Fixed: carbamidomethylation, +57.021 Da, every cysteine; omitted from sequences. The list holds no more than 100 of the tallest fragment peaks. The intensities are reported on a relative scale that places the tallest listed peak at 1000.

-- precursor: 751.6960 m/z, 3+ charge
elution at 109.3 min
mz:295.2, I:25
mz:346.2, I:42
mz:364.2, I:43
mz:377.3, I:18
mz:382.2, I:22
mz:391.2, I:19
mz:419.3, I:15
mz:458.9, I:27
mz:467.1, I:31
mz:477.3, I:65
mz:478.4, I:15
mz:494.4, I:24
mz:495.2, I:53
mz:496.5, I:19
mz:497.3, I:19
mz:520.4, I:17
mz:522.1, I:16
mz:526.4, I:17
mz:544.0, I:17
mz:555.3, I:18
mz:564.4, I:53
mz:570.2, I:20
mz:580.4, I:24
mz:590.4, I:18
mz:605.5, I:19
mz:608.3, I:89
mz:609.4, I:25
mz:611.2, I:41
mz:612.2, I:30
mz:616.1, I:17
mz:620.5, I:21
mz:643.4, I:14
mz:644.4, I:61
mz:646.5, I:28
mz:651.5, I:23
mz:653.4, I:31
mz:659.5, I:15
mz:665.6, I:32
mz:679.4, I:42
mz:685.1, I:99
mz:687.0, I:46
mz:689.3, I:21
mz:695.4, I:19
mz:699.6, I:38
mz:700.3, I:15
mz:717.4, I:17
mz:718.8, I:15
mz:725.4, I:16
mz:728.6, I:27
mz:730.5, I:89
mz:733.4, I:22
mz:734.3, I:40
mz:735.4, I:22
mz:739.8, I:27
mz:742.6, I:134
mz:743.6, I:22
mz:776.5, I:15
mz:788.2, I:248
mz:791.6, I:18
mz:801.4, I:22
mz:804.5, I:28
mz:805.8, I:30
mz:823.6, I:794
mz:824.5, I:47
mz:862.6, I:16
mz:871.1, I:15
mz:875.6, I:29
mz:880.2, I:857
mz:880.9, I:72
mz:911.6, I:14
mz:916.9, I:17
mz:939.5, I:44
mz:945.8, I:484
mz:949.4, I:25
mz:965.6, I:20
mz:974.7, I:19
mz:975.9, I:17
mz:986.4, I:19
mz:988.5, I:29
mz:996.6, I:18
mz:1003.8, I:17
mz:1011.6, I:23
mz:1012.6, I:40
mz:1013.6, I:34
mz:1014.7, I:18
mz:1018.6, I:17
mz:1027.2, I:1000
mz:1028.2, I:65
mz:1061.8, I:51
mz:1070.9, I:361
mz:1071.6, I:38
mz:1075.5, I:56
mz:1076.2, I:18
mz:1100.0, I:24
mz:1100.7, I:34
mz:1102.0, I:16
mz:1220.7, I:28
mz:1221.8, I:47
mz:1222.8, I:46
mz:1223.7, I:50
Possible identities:
1. ISYMLADSAAACLLTHQEMK	0.99
Modified residues: only the fixed ones | Theoretical neutral mass: 2252.0639 Da | Error: +1.0 ppm | Intensity explained: 63% | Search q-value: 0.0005 | Taxon: Bacillus subtilis
Fragment ions:
* 346.2 = b3-H2O
* 364.2 = b3
* 495.2 = b4
* 608.3 = b5
* 609.4 = b5 isotope
* 679.4 = b6
* 687.0 = y12 2+
* 730.5 = y13 2+
* 788.2 = y14 2+
* 823.6 = y15 2+
* 880.2 = y16 2+
* 945.8 = y17 2+
* 988.5 = b18 2+
* 1027.2 = y18 2+
* 1070.9 = y19 2+

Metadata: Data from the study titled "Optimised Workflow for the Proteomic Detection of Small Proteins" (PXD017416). The specimen is from Bacillus subtilis subsp. subtilis str. 168. Recorded for this sample: strain: 168 trp+; material: cells; extract: trypsin digest; method: LTQ Orbitrap Elite, CID. Digestion: trypsin. Fragmentation used: CID. MS2 resolution: low (0.5 m/z tolerance).